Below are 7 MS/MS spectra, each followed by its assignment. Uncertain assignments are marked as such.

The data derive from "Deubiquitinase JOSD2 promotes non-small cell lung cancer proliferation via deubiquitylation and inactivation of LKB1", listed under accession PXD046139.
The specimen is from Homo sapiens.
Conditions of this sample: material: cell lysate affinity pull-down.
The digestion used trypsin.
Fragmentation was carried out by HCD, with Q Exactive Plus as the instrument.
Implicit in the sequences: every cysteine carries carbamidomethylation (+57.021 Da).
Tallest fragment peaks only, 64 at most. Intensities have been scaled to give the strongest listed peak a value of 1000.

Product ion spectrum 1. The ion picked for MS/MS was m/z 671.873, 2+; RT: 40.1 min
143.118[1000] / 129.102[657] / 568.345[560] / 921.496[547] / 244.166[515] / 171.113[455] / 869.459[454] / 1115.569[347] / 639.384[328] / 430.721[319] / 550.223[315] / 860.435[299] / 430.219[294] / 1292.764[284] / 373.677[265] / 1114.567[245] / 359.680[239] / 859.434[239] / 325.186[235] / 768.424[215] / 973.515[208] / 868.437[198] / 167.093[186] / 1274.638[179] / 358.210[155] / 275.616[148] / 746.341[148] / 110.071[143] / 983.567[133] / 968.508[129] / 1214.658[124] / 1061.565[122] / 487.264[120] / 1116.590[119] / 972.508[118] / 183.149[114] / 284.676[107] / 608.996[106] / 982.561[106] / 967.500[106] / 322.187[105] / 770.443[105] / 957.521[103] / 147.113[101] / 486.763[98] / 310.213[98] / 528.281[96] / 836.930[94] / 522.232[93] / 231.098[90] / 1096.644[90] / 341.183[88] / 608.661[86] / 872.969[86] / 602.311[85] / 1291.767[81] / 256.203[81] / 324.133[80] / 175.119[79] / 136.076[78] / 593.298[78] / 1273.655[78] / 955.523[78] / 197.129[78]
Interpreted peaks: 175.119 y1 +R; 322.187 y2 +F; 868.437 y7; 967.500 y8 +V; 1114.567 y9 +F; 358.210 b3-NH3; 968.508 y8 M+1; 1115.569 y9 M+1
Candidate: KVFVTLTCAFR as its M+1 isotope
Confidence in the match: 90%
Protein match: Beta-arrestin-2 (ARRB2, P32121)
Location: 53-63

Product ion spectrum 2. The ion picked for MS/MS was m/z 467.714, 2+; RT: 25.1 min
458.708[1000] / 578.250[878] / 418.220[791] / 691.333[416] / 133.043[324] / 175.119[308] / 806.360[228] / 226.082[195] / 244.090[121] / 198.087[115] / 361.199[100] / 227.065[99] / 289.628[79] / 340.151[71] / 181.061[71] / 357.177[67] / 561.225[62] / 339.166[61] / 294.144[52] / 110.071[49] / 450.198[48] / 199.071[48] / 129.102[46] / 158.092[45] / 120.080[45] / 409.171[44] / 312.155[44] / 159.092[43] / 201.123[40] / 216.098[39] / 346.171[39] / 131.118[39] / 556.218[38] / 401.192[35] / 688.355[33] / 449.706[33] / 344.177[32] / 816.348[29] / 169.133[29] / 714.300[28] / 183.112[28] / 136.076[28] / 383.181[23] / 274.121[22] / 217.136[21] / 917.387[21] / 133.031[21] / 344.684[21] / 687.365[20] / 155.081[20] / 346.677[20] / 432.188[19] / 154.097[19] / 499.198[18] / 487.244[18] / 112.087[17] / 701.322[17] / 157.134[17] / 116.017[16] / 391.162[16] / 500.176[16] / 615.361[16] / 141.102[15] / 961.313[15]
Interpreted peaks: 175.119 y1 +R; 361.199 y2 +W; 418.220 y3 +G; 578.250 y4 +C; 289.628 y4(2+); 691.333 y5 +L; 346.171 y5(2+); 806.360 y6 +D; 244.090 b2 +QD; 357.177 b3 +L; 158.092 y1-NH3; 401.192 y3-NH3; 561.225 y4-NH3; 226.082 b2-H2O; 227.065 b2-NH3; 339.166 b3-H2O; 340.151 b3-NH3; 499.198 b4-H2O; 500.176 b4-NH3; 556.218 b5-H2O; 216.098 a2; 458.708 precursor-H2O(2+); 274.121 internal LC; 112.087 immonium R-NH3; 133.043 immonium C(cam); 159.092 immonium W
Candidate: QDLCGWR
Confidence in the match: 99%
Protein match: Protein RCC2 (RCC2, Q9P258)
Location: 425-431
Peptide ends: one end was not made by the enzyme

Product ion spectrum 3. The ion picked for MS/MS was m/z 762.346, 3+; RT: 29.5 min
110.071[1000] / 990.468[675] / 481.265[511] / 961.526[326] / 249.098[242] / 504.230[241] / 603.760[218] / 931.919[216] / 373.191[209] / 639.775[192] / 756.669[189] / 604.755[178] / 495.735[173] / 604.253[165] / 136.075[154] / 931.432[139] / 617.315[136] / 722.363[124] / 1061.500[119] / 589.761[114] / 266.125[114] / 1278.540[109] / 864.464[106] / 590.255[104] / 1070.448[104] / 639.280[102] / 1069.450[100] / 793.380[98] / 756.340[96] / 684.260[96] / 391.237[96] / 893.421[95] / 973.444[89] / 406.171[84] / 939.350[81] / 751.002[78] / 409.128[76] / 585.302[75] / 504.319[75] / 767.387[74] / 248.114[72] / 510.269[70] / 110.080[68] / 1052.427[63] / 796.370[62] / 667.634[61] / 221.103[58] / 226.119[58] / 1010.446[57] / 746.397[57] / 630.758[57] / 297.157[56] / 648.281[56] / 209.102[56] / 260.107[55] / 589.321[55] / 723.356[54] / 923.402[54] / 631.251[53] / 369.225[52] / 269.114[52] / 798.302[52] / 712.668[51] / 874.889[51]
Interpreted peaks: 269.114 y2 +YS; 406.171 y3 +H; 796.370 y6 +LYN; 893.421 y7 +P; 990.468 y8 +P; 495.735 y8(2+); 1061.500 y9 +A; 1010.446 y17(2+); 266.125 b2 +QH; 648.281 b11(2+); 973.444 y8-NH3; 248.114 b2-H2O; 249.098 b2-NH3; 409.128 b3-NH3; 684.260 b5-NH3; 798.302 b6-H2O; 1069.450 b9-H2O; 1070.448 b9-NH3; 603.760 b10-H2O(2+); 604.253 b10-NH3(2+); 1278.540 b11-NH3; 639.280 b11-H2O(2+); 639.775 b11-NH3(2+); 793.380 b14-NH3(2+); 874.889 b15-NH3(2+); 931.432 b16-H2O(2+); 931.919 b16-NH3(2+); 756.340 precursor-H2O(3+); 756.669 precursor-NH3(3+); 209.102 internal HA; 585.302 internal PPLYN; 722.363 internal PPLYNH; 110.071 immonium H; 136.075 immonium Y; 604.755 b10-NH3(2+) M+1
Candidate: QHCFQN[Deamidated]GTLHAPPLYNHYS
Confidence in the match: 80%

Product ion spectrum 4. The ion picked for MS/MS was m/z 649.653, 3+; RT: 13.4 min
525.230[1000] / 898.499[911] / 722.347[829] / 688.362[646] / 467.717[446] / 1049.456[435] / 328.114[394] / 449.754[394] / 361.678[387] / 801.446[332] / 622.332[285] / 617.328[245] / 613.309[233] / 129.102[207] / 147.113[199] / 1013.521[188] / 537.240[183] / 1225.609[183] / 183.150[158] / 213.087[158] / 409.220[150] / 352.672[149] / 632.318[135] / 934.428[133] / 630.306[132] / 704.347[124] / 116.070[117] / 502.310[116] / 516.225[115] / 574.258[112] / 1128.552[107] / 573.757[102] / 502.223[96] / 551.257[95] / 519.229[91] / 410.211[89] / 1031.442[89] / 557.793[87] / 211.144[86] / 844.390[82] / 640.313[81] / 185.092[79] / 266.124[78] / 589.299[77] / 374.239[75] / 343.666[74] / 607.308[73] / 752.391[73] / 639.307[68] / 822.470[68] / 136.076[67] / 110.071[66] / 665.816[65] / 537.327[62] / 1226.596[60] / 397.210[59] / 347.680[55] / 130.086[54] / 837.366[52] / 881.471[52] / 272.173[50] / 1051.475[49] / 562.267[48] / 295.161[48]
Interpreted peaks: 147.113 y1 +K; 374.239 y3 +NI; 617.328 y5 +DQ; 688.362 y6 +A; 801.446 y7 +L; 898.499 y8 +P; 449.754 y8(2+); 1013.521 y9 +D; 1128.552 y10 +D; 1225.609 y11 +P; 613.309 y11(2+); 409.220 b3 +HE[Methyl]K; 722.347 b6 +PTD; 361.678 b6(2+); 934.428 b8 +PD; 467.717 b8(2+); 1049.456 b9 +D; 525.230 b9(2+); 573.757 b10(2+) +P; 630.306 b11(2+) +L; 665.816 b12(2+) +A; 844.390 b15(2+) +DQN; 129.102 y1-H2O; 130.086 y1-NH3; 881.471 y8-NH3; 295.161 b5-H2O(2+); 352.672 b6-H2O(2+); 1031.442 b9-H2O; 516.225 b9-H2O(2+); 183.150 internal PL-CO; 185.092 internal DP-CO; 211.144 internal PL; 213.087 internal DP; 328.114 internal DPD; 397.210 internal DPLA; 639.307 internal PLADQN; 110.071 immonium H; 574.258 b10(2+) M+1
Candidate: HE[Methyl]KPTDPDDPLADQNIK
Confidence in the match: 50%
Lower-ranked matches: HEK[Methyl]PTDPDDPLADQNIK [40%]
Positional isomers that this scan does not fully resolve.
Protein match: Pre-mRNA-splicing factor RBM22 (RBM22, Q9NW64)
Location: 183-199

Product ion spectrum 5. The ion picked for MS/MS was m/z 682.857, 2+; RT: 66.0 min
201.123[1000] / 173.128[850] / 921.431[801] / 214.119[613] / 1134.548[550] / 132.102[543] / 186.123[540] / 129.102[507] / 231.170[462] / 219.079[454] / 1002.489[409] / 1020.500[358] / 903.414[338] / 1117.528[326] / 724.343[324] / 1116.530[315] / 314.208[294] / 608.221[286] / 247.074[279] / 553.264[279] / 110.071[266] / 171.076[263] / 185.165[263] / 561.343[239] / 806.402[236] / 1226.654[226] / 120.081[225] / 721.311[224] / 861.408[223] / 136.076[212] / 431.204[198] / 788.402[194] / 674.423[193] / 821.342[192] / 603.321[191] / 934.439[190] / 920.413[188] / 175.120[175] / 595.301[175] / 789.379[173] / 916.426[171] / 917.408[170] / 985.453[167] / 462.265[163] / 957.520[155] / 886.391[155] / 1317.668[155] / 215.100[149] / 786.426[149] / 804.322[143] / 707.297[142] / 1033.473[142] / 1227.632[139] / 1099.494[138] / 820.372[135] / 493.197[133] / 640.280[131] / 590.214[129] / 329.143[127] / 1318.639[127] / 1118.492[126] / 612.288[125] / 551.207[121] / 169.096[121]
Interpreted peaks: 132.102 y1 +I; 231.170 y2 +V; 201.123 b2 +SL; 314.208 b3 +L; 806.402 b8; 921.431 b9 +D; 1020.500 b10 +V; 1134.548 b11 +N; 789.379 b8-NH3; 903.414 b9-H2O; 1002.489 b10-H2O; 1116.530 b11-H2O; 173.128 a2; 186.123 internal VN-CO; 214.119 internal VN; 215.100 internal DV; 329.143 internal DVN; 136.076 immonium Y; 1117.528 b11-H2O M+1
Candidate: SLLGTGNYDVNVI
Confidence in the match: 99%
Protein match: Josephin-2 (JOSD2, Q8TAC2)
Location: 61-73
Peptide ends: one end was not made by the enzyme

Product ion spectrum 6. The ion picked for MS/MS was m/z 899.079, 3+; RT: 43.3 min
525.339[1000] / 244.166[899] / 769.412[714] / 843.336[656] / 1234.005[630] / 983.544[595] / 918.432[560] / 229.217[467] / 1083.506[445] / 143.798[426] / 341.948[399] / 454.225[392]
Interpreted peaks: 244.166 y2 +PK; 525.339 y5 +PAL; 769.412 y7 +ED; 983.544 y9 +TI; 918.432 y17(2+); 843.336 b8-NH3
Candidate: QAGKEDACPEGN[Deamidated]GFSYTIEDPALPK
Confidence in the match: 60%

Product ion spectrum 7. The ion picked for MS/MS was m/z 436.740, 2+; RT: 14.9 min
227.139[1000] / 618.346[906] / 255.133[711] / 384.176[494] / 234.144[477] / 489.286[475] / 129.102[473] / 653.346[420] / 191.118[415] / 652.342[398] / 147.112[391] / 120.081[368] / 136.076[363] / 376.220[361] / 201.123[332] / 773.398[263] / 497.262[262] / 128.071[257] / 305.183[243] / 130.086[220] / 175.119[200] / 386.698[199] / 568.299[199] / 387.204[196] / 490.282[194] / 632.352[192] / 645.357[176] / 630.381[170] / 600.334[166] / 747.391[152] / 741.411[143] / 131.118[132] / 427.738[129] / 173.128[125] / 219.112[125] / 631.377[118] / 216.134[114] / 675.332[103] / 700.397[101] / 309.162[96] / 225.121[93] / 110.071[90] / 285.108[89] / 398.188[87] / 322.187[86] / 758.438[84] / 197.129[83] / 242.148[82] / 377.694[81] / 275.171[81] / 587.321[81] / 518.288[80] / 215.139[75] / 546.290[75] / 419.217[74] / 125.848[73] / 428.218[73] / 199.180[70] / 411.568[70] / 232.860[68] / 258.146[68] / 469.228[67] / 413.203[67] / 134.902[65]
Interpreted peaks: 147.112 y1 +K; 234.144 y2 +S; 305.183 y3 +A; 376.220 y4 +A; 618.346 y6 +EI; 747.391 y7 +E; 255.133 b2 +[Delta:H(2)C(2)]-VE; 384.176 b3 +E; 497.262 b4 +I; 568.299 b5 +A; 129.102 y1-H2O; 130.086 y1-NH3; 216.134 y2-H2O; 600.334 y6-H2O; 227.139 a2; 427.738 precursor-H2O(2+)
Candidate: [Delta:H(2)C(2)]-VEEIAASK
Confidence in the match: 85%
Protein match: Large ribosomal subunit protein eL20 (RPL18A, Q02543)
Location: 129-136